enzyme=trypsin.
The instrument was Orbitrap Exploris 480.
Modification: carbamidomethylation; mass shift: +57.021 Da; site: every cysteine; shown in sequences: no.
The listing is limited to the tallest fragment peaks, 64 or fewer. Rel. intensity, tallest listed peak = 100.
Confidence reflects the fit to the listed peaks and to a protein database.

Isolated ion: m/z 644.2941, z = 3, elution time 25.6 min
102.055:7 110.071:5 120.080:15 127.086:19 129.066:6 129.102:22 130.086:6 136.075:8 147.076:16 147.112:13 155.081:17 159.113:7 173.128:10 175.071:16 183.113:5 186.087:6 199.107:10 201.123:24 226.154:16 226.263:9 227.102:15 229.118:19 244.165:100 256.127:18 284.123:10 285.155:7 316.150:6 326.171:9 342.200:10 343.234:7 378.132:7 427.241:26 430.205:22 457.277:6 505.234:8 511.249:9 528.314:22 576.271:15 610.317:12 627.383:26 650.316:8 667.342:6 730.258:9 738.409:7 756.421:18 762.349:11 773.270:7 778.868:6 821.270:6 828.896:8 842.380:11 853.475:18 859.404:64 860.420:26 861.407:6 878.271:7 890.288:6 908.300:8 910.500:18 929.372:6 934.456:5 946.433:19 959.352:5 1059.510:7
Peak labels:
mz,ion
102.055,imm E
120.080,imm F
127.086,GP-CO internal
129.102,y1-H2O+
130.086,y1-NH3+
147.076,a2+
147.112,y1+
155.081,GP internal
173.128,VT-CO internal
175.071,b2+
183.113,VT-H2O internal
186.087,AN internal
199.107,PE-CO internal
201.123,VT internal
226.154,y2-H2O+
227.102,PE internal
229.118,EV internal
244.165,y2+
256.127,b3-H2O+
284.123,GPE internal
285.155,VAN internal
326.171,PEV internal
343.234,y3+
427.241,y8++
457.277,y4+
511.249,PEVAN internal
528.314,y5+
610.317,PEVANV internal
627.383,y6+
738.409,y7-H2O+
756.421,y7+
821.270,b7+
853.475,y8+
890.288,b8-H2O+
908.300,b8+
910.500,y9+
Putative peptide: SSVTFDCSLGPEVANVPK + an aluminium ion in place of three protons (+23.958 Da) (site open)
Confidence in the match: 0.90
Observed mass: 1929.860 Da